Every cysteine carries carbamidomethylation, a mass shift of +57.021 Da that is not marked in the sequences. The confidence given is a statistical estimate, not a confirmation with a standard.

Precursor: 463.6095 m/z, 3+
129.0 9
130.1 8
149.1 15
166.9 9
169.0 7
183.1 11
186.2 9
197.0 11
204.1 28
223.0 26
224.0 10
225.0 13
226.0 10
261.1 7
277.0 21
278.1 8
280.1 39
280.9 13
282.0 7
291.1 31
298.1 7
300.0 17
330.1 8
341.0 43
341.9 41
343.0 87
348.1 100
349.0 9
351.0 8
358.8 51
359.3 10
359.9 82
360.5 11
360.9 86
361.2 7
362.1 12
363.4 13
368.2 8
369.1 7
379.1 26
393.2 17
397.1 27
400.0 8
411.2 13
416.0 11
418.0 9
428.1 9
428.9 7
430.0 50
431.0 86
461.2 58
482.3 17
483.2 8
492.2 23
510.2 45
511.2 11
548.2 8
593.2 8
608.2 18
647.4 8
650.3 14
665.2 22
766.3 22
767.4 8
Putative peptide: IPVTVITGFLGSGK
Certainty: 0.99
Other contenders: none close
Mods: none | Formula: C65H109N15O18 | Calculated mass: 1387.8075 Da | Precursor mass error: -0.6 ppm | Protein match: Cobalamin biosynthesis protein CobW (Tery_1027, Q117C2) | Organism: Trichodesmium erythraeum | Measured neutral mass: 1387.807 Da | Order not fixed by the main ion series: I1-T4, G13-K14
Annotation:
129.0 9 y1-H2O
130.1 8 n/a
149.1 15 n/a
166.9 9 n/a
169.0 7 n/a
183.1 11 a2
186.2 9 n/a
197.0 11 n/a
204.1 28 y2
223.0 26 n/a
224.0 10 n/a
225.0 13 n/a
226.0 10 n/a
261.1 7 n/a
277.0 21 n/a
278.1 8 n/a
280.1 39 n/a
280.9 13 n/a
282.0 7 n/a
291.1 31 y3
298.1 7 n/a
300.0 17 n/a
330.1 8 y4-H2O
341.0 43 n/a
341.9 41 n/a
343.0 87 n/a
348.1 100 y4
349.0 9 n/a
351.0 8 n/a
358.8 51 n/a
359.3 10 n/a
359.9 82 n/a
360.5 11 n/a
360.9 86 n/a
361.2 7 n/a
362.1 12 n/a
363.4 13 n/a
368.2 8 n/a
369.1 7 n/a
379.1 26 n/a
393.2 17 n/a
397.1 27 n/a
400.0 8 n/a
411.2 13 b4
416.0 11 n/a
418.0 9 n/a
428.1 9 n/a
428.9 7 n/a
430.0 50 n/a
431.0 86 n/a
461.2 58 y5
482.3 17 n/a
483.2 8 n/a
492.2 23 b5-H2O
510.2 45 b5
511.2 11 b5 M+1
548.2 8 n/a
593.2 8 b12++
608.2 18 y6
647.4 8 n/a
650.3 14 n/a
665.2 22 y7
766.3 22 y8
767.4 8 y8 M+1

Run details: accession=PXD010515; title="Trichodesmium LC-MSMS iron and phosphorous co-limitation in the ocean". This one is from Trichodesmium erythraeum IMS101. Conditions of this sample: strain: IMS101. Enzymatic digestion was performed using trypsin. Instrument: Orbitrap Fusion. Fragments were measured at unit resolution, so match them within 0.5 m/z.